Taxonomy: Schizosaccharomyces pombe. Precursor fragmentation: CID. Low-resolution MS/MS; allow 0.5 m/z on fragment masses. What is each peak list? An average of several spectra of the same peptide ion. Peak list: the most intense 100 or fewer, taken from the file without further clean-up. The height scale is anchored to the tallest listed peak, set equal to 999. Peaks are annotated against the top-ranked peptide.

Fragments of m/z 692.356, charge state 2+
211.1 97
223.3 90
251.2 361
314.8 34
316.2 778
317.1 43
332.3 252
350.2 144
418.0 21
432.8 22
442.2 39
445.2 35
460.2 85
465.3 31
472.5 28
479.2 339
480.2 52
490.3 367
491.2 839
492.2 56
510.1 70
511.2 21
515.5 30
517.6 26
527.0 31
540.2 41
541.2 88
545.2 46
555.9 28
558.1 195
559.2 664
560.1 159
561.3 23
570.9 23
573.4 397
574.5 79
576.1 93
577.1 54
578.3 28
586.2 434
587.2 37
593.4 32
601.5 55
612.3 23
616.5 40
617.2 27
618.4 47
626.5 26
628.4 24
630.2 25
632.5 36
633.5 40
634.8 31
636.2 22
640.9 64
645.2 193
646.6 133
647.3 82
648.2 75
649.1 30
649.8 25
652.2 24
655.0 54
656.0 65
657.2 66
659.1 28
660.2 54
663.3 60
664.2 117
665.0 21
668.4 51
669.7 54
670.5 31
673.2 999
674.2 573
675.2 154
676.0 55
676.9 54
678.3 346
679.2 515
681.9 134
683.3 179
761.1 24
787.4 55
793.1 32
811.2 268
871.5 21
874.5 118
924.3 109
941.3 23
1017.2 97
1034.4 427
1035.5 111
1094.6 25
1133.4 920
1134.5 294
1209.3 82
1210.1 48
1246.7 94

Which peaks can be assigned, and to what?
y4 460.2, y5 +L 573.4, y7 +VD 787.4, y8 +S 874.5, y9 +C[+57.0215] 1034.4, y10 +V 1133.4, y11 +L 1246.7, b2 +HL 251.2, b3 +V 350.2, b4 +C[+57.0215] 510.1, b7 +SVD 811.2, b8 +L 924.3, b9²⁺ +G 491.2, b10 +L 1094.6, b11 +D 1209.3, y4-H2O 442.2, b3-H2O 332.3, b6-H2O 678.3, a2 223.3, parent-H2O²⁺ 683.3, b4+i 511.2, y5+i 574.5, y9+i 1035.5, y10+i 1134.5

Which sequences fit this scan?
HLVC[+57.0215]SVDLGLDR, almost certain, 99%

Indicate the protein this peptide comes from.
Uncharacterized protein C18E5.01 (SPBC18E5.01, O59681), residues 138 to 149.

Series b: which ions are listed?
b2, b3, b4, b7, b8, b9, b10 and b11.

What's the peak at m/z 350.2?
Peak at m/z 350.2, assigned b3: the first 3 residues (HLV), charge 1+.

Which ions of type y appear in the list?
y4, y5, y7, y8, y9, y10 and y11.